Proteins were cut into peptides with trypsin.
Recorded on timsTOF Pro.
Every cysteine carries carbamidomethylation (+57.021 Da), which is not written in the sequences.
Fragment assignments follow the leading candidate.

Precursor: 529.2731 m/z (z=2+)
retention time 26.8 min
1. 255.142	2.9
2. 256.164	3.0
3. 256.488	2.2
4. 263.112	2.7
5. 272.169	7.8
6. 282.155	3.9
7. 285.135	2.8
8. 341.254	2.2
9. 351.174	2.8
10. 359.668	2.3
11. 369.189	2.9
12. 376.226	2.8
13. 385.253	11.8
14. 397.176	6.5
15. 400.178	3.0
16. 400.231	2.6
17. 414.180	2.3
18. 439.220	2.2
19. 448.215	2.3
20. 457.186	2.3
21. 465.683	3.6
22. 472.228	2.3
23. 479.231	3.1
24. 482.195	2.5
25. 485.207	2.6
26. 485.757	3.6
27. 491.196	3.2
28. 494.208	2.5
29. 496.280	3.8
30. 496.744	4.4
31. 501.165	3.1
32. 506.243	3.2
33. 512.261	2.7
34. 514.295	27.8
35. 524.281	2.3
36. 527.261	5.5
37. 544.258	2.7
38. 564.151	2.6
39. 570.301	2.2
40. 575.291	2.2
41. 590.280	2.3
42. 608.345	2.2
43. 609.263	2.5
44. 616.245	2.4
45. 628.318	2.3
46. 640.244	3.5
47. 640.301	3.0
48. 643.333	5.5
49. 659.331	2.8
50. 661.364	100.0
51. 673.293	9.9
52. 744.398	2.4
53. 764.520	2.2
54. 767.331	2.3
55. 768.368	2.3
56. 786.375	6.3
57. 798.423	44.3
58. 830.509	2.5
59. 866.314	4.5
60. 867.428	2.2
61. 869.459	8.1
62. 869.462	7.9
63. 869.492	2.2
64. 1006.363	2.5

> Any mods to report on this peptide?
No, none.

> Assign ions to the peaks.
272.169 (y2 +PR) | 385.253 (y3 +I) | 514.295 (y4 +E) | 661.364 (y5 +F) | 798.423 (y6 +H) | 869.462 (y7 +A) | 485.757 (y8++ +T) | 397.176 (b4) | 544.258 (b5 +F) | 673.293 (b6 +E) | 786.375 (b7 +I) | 255.142 (y2-NH3) | 496.280 (y4-H2O) | 768.368 (b7-H2O) | 369.189 (a4) | 285.135 (int HF) | 527.261 (int HFEI)

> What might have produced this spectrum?
STAHFEIPR, probability 0.99

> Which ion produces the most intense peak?
The ion y5 accounts for m/z 661.364: the last 5 residues (FEIPR), charge 1+.

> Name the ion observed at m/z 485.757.
m/z 485.757 corresponds to y8++, i.e. the last 8 residues (TAHFEIPR), charge 2+.

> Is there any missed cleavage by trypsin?
It has none.